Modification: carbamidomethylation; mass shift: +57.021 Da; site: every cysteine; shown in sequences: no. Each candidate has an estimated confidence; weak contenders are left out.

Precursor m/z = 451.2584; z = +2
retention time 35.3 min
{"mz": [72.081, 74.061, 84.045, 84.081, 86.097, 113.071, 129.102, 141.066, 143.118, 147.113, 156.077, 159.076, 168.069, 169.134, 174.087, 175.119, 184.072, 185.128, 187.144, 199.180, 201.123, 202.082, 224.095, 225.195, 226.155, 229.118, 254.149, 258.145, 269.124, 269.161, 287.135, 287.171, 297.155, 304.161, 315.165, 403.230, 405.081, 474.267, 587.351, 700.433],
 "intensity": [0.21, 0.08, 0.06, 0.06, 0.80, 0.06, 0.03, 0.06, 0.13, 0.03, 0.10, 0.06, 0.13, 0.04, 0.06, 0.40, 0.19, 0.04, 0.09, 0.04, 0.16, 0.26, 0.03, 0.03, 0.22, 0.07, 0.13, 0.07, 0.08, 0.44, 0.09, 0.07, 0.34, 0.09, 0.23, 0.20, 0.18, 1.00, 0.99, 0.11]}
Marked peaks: [(72.081, "immonium V"), (74.061, "immonium T"), (84.045, "immonium E-18"), (86.097, "immonium L/I"), (174.087, "a2"), (175.119, "y1"), (184.072, "b2-18"), (185.128, "int(LA)"), (201.123, "int(VE-28)"), (202.082, "b2"), (229.118, "int(VE)"), (287.135, "y2-17"), (287.171, "a3"), (297.155, "b3-18"), (304.161, "y2"), (315.165, "b3"), (403.230, "y3"), (474.267, "y4"), (587.351, "y5"), (700.433, "y6")]
Assignment: (carb)-GTLLAVER [85%]
Modified residues: carbamylation on the N-terminus
Molecular formula: C38H68N12O13
Explained intensity: 73%
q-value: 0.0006
Source protein: Thrombospondin-1 (Thbs1, P35441)
Position in protein: 102-109
Organism: Mus musculus

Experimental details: The biological source of the sample is Mus musculus. The study asks whether intra-articular senolytic treatment (UBX0101, a p53/MDM2 interaction inhibitor) changes oxidative post-translational modifications (advanced glycation and lipoxidation end products) and protein abundance in knee joint cartilage of young and aged mice with surgically induced osteoarthritis. Young (10 week) and aged (19 month) male mice received anterior cruciate ligament transection and then vehicle or UBX0101 injections, and cartilage proteins were analysed by label-free proteomics. Recorded for this sample: strain: C57BL/6; material: knee joint cartilage; health: osteoarthritis (anterior cruciate ligament transection). Proteins were proteolysed with trypsin. Instrument: Q Exactive HF.